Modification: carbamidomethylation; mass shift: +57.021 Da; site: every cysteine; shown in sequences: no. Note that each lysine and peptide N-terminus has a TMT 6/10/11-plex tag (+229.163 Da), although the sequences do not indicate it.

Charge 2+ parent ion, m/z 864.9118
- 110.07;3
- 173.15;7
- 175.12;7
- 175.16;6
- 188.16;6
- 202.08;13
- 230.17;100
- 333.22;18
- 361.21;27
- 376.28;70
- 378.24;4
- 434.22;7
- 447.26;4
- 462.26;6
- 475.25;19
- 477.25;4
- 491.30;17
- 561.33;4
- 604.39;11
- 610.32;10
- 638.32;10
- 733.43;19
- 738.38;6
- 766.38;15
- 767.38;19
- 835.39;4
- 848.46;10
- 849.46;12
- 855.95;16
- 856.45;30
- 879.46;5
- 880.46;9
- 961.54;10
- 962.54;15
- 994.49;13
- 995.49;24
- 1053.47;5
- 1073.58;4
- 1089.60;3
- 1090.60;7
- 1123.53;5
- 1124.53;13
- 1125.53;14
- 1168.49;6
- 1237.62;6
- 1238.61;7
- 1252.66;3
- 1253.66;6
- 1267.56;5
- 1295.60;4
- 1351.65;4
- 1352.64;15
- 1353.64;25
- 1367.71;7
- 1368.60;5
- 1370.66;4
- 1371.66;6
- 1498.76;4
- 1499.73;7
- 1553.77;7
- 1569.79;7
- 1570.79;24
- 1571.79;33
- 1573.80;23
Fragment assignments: {"175.12": "y1 +R", "434.22": "y4 +MGA", "1168.49": "y10", "1267.56": "y11 +V", "1368.60": "y12 +T", "361.21": "b1 +M", "462.26": "b2 +T", "561.33": "b3 +V", "835.39": "b5 +CN", "1053.47": "b7 +MS", "1295.60": "b9 +IE", "333.22": "a1", "230.17": "cleaved tag"}
Leading candidate: MTVCNMSIEMGAR
Estimated probability: 0.90
Calculated mass: 1727.8030 Da; Precursor error: +3.5 ppm; Cleavages seen: 7 of 12; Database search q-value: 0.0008; Precursor neutral mass: 1727.809 Da
Probably mixed in: MNYQLDEIDK, charge 2, m/z 863.96; its peaks: y1 376.28, b2 475.25, y2 491.30, y3 604.39, b3 638.32, y4 733.43, b4 766.38, y5 848.46, b5 879.46, y6 961.54, b6 994.49, y7 1089.60, b7 1123.53, y8 1252.66, b9 1351.65

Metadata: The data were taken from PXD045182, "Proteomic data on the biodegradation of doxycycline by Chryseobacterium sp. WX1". Species sampled: Chryseobacterium sp. P567. Sample conditions: strain: WX1; material: cells; time: 24 h; medium: doxycycline degradation medium. Proteolysis: trypsin. Fragmentation by HCD; spectra measured on Orbitrap Exploris 480.